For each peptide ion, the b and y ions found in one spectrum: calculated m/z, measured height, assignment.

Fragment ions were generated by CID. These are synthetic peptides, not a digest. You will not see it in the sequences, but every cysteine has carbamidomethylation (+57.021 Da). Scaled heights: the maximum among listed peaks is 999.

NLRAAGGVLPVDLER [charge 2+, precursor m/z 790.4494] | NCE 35
228.134 = 3 = b2
304.162 = 14 = y2
320.680 = 2 = b7^2+
370.214 = 4 = b8^2+
384.235 = 50 = b3
417.246 = 551 = y3
421.243 = 20 = y7^2+
455.272 = 11 = b4
475.283 = 12 = b10^2+
499.287 = 18 = y9^2+
526.310 = 35 = b5
527.798 = 19 = y10^2+
532.273 = 24 = y4
563.317 = 17 = y11^2+
582.330 = 19 = b12^2+
583.331 = 41 = b6
631.341 = 33 = y5
640.353 = 50 = b7
676.886 = 94 = y13^2+
703.394 = 63 = b14^2+
728.394 = 280 = y6
733.428 = 70 = y14^2+
739.421 = 111 = b8
841.478 = 119 = y7
852.505 = 360 = b9
940.546 = 45 = y8
949.558 = 15 = b10
997.568 = 93 = y9
1048.626 = 97 = b11
1054.589 = 156 = y10
1125.626 = 121 = y11
1163.653 = 999 = b12
1196.663 = 201 = y12
1276.737 = 40 = b13
1352.765 = 5 = y13
1405.780 = 248 = b14
1465.849 = 2 = y14

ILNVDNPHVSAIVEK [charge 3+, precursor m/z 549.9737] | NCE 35
227.175 = 70 = b2
276.155 = 2 = y2
341.218 = 25 = b3
375.224 = 5 = y3
440.287 = 15 = b4
441.756 = 42 = y8^2+
452.238 = 3 = b8^2+
488.308 = 2 = y4
490.282 = 13 = y9^2+
501.772 = 6 = b9^2+
555.314 = 1 = b5
559.345 = 1 = y5
580.807 = 1 = b11^2+
604.817 = 122 = y11^2+
637.349 = 1 = b12^2+
646.377 = 8 = y6
654.351 = 88 = y12^2+
669.357 = 2 = b6
711.373 = 999 = y13^2+
745.445 = 6 = y7
751.404 = 2 = b14^2+
766.409 = 1 = b7
767.915 = 104 = y14^2+
882.504 = 4 = y8
903.468 = 1 = b8
979.557 = 6 = y9
1002.537 = 1 = b9
1093.600 = 1 = y10
1208.627 = 1 = y11

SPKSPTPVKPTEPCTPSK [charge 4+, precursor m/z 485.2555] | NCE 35
147.113 = 5 = y1
157.097 = 5 = b3^2+
166.102 = 1 = y3^2+
185.092 = 9 = b2
234.145 = 3 = y2
249.140 = 18 = b5^2+
296.642 = 3 = y5^2+
299.663 = 306 = b6^2+
308.183 = 1 = b9^3+
313.187 = 11 = b3
331.198 = 28 = y3
340.534 = 5 = b10^3+
345.168 = 371 = y6^2+
348.190 = 10 = b7^2+
374.217 = 3 = b11^3+
382.194 = 9 = y10^3+
397.724 = 13 = b8^2+
400.219 = 20 = b4
409.689 = 4 = y7^2+
415.217 = 4 = y11^3+
417.231 = 125 = b12^3+
432.245 = 56 = y4
447.567 = 626 = y12^3+
449.582 = 26 = b13^3+
461.771 = 10 = b9^2+
497.272 = 17 = b5
502.926 = 25 = b14^3+
508.740 = 11 = y9^2+
510.298 = 3 = b10^2+
536.608 = 10 = b15^3+
542.612 = 5 = y15^3+
560.822 = 10 = b11^2+
572.787 = 10 = y10^2+
585.310 = 10 = y16^3+
592.276 = 23 = y5
598.320 = 181 = b6
617.661 = 18 = y17^3+
622.321 = 29 = y11^2+
625.343 = 323 = b12^2+
670.848 = 999 = y12^2+
689.329 = 148 = y6
695.372 = 3 = b7
721.371 = 2 = y13^2+
753.885 = 7 = b14^2+
794.441 = 3 = b8
804.409 = 2 = b15^2+
813.414 = 1 = y15^2+
818.371 = 1 = y7
877.461 = 1 = y16^2+
896.451 = 1 = b17^2+
919.419 = 2 = y8
922.536 = 1 = b9
1016.472 = 2 = y9
1019.588 = 1 = b10